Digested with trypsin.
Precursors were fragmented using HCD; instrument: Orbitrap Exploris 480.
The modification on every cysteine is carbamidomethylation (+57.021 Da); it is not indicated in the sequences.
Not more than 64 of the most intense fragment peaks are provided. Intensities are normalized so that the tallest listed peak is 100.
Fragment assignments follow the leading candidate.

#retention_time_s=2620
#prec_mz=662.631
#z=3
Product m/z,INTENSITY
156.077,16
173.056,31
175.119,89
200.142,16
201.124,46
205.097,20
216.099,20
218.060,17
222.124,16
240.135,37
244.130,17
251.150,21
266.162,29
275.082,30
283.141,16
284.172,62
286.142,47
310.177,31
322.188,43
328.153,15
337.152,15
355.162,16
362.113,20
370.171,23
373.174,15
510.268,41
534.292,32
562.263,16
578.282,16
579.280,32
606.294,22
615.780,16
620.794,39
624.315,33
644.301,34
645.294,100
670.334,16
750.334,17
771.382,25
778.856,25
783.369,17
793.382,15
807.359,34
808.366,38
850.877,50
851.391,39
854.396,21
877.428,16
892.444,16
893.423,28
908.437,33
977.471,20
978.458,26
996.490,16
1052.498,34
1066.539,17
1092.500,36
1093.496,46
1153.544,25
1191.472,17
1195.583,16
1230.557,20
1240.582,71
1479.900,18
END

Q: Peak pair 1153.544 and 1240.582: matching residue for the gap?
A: Gap of 87.038 observed, consistent with residue mass 87.032 for serine (S).

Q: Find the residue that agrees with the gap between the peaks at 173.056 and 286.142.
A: The difference is 113.086, which corresponds to leucine or isoleucine (L/I), residue mass 113.084.

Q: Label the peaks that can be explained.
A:
y_2 284.172
y_4 510.268
y_5 624.315
y_6 771.382
y_7 908.437
y_9 1052.498
y_10 1153.544
y_11 1240.582
y_11^2 620.794
y_12^2 670.334
y_13^2 750.334
y_14^2 778.856
y_15^2 807.359
y_16^2 850.877
b_2 173.056
b_3 286.142
b_4 373.174
y_2-H2O 266.162
y_5-H2O 606.294
y_8-H2O 977.471
y_8-NH3 978.458
b_4-H2O 355.162
int GGC 275.082
int SGGC 362.113

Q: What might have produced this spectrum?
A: GDLSGGCVSTGSHFNPEHK
Match probability: 99%
Competing matches: n/a

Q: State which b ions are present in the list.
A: b2, b3 and b4.